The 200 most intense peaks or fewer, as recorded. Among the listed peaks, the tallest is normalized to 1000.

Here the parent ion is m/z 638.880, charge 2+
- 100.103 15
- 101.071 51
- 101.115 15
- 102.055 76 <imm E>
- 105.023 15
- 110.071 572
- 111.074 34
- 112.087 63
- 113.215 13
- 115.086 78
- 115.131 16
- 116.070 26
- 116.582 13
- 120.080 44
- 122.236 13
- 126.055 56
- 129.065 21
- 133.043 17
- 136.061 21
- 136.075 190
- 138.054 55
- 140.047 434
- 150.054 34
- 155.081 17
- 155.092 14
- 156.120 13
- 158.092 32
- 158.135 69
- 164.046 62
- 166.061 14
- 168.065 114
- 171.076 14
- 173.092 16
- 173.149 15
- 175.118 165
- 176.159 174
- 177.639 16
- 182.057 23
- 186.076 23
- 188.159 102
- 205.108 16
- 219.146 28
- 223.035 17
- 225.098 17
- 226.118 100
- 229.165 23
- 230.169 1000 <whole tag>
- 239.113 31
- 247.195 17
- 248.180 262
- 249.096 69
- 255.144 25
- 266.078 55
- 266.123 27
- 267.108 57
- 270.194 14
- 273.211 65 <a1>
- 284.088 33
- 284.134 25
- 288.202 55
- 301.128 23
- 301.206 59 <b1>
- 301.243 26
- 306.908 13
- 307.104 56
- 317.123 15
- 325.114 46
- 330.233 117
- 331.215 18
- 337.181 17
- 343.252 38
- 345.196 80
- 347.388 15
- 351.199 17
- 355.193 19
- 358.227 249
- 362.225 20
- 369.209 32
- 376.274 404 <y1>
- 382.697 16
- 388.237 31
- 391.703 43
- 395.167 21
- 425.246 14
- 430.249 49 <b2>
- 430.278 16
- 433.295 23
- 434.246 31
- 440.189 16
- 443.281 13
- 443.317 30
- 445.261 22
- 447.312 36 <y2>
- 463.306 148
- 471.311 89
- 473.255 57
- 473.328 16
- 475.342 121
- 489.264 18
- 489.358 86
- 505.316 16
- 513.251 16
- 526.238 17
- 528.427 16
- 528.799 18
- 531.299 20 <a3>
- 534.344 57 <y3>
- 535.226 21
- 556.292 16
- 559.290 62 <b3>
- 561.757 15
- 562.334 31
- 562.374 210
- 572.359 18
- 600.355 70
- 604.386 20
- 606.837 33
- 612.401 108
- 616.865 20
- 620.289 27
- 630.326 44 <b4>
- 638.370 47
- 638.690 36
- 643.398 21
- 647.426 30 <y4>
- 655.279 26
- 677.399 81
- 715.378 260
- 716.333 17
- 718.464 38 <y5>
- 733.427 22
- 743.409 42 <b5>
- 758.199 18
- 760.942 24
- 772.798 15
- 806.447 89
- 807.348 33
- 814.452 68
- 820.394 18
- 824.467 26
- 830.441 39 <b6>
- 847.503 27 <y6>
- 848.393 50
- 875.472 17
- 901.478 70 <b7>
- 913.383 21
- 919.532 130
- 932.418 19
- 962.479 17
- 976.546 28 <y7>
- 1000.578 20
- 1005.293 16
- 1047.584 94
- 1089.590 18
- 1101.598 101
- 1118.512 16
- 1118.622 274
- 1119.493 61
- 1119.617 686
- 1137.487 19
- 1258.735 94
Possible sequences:
#1 (tmt)-AEEALSAK(tmt) (fairly high, 90%)
Molecular formula: C50[13C]8H99N11[15N]2O18; Explained intensity: 21%; Protein match: PX domain-containing protein (NEMVEDRAFT_v1g246794, A7SQP0); Taxon: Nematostella vectensis

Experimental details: Organism: Nematostella vectensis. The study defines the extracellular matrix proteome (matrisome) of the sea anemone Nematostella vectensis and how it changes across life stages. Decellularized mesoglea from planula larvae (3 dpf), primary polyps (10 dpf) and adults was analysed in biological triplicates by TMT9plex quantitative proteomics with high pH fractionation. Experimental condition: material: decellularized mesoglea (extracellular matrix). Digestion protease: trypsin. The instrument was Q Exactive.